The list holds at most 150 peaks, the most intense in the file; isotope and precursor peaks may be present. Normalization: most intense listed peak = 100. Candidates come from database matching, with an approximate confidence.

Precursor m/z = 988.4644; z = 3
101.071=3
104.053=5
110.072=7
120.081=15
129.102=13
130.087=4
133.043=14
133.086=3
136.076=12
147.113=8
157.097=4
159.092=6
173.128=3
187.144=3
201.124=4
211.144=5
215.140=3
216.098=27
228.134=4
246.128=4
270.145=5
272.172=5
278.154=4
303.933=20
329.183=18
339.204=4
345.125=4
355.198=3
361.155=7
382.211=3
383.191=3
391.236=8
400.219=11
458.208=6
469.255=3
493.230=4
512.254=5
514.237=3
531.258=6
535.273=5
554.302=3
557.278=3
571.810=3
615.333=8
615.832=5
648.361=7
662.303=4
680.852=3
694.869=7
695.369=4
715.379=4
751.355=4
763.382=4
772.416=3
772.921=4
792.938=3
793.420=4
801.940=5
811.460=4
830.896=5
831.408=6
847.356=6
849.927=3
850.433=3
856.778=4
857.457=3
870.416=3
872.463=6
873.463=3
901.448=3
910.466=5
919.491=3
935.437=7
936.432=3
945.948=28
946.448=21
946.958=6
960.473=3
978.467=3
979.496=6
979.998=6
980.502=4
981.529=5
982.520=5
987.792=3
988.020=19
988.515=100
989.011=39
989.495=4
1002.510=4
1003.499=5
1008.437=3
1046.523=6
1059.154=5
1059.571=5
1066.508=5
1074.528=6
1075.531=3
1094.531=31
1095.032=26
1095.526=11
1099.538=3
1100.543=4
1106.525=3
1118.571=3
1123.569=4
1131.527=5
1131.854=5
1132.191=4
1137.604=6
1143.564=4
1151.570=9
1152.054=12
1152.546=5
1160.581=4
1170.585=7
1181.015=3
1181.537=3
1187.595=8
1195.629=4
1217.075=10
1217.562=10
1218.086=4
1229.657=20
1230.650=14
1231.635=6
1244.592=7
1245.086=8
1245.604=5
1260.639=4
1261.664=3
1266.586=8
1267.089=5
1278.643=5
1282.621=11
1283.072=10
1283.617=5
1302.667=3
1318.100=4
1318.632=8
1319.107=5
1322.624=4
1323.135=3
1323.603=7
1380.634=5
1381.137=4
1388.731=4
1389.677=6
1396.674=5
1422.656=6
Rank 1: TNLAMMNPSLPGWKVEC(cam)VGDDIAWMK [0.90]
Modifications: carbamidomethylation on C17
Molecular formula: C130H203N33O38S4
Calculated monoisotopic mass: 2962.3850 Da
Precursor error: -4.6 ppm
Matched intensity: 31%
Cleavages seen: 16 of 25
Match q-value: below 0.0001
Protein: Phosphoenolpyruvate carboxykinase, cytosolic [GTP] (Pck1, Q9Z2V4)
Position in protein: 291-316
Organism: Mus musculus
Residues the ladder does not order: T1-N2, P8-S9, G12-K14, V15-V18, G19-D20, A23-W24
Assigned peaks: 104.053 (imm M); 129.102 (y1-H2O); 130.087 (y1-NH3); 133.043 (imm C(cam)); 147.113 (y1); 159.092 (imm W); 216.098 (b2); 278.154 (y2); 329.183 (b3); 355.198 (internal SLPG); 382.211 (b4-H2O); 383.191 (b4-NH3); 400.219 (b4); 469.255 (internal PGWK); 514.237 (b5-NH3); 531.258 (b5); 535.273 (y4); 648.361 (y5); 662.303 (b6); 763.382 (y6); 935.437 (y8); 936.432 (y8 iso1); 945.948 (y16^2+); 946.448 (y16^2+ iso1); 1002.510 (y17^2+); 1094.531 (y19^2+); 1095.032 (y19^2+ iso1); 1095.526 (y19^2+ iso2); 1151.570 (y20^2+); 1170.585 (b11); 1217.075 (y21^2+); 1282.621 (y22^2+); 1318.100 (y23^2+); 1422.656 (y12)

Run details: Sampled organism(s): Mus musculus. Experimental condition: genotype: wild type; health: healthy. Peptides were generated by digestion with trypsin. Acquisition: HCD on Q Exactive HF-X.